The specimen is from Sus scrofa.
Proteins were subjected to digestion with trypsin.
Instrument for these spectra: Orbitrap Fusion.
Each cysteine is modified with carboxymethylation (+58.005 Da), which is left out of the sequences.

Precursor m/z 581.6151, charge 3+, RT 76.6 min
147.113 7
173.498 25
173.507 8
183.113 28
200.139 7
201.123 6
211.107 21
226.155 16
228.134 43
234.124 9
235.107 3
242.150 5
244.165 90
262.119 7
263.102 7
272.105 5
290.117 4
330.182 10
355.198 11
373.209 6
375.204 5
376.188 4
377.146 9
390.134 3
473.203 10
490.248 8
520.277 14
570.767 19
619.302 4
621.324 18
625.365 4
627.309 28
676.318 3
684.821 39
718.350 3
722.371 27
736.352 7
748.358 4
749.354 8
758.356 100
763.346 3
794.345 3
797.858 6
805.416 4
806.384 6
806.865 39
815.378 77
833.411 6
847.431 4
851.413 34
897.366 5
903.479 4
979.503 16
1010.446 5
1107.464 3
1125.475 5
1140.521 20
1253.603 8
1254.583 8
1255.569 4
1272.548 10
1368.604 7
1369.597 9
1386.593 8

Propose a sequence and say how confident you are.
LNFDLCKETTFEPK, probability 99%

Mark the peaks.
147.113 = y1 | 244.165 = y2 | 373.209 = y3 | 520.277 = y4 | 621.324 = y5 | 722.371 = y6 | 851.413 = y7 | 979.503 = y8 | 1140.521 = y9 | 570.767 = y9(2+) | 1253.603 = y10 | 627.309 = y10(2+) | 684.821 = y11(2+) | 758.356 = y12(2+) | 815.378 = y13(2+) | 228.134 = b2 | 375.204 = b3 | 226.155 = y2-H2O | 355.198 = y3-H2O | 833.411 = y7-H2O | 749.354 = y12-H2O(2+) | 806.865 = y13-NH3(2+) | 211.107 = b2-NH3 | 473.203 = b4-NH3 | 200.139 = a2 | 234.124 = internal NF-CO | 235.107 = internal FD-CO | 262.119 = internal NF | 263.102 = internal FD | 290.117 = internal CK | 376.188 = internal FDL | 377.146 = internal NFD | 390.134 = internal DLC

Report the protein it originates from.
Myosin-binding protein C, slow-type (MYBPC1, A0A4X1T308), residues 744 to 757 (shared; other genes: 10).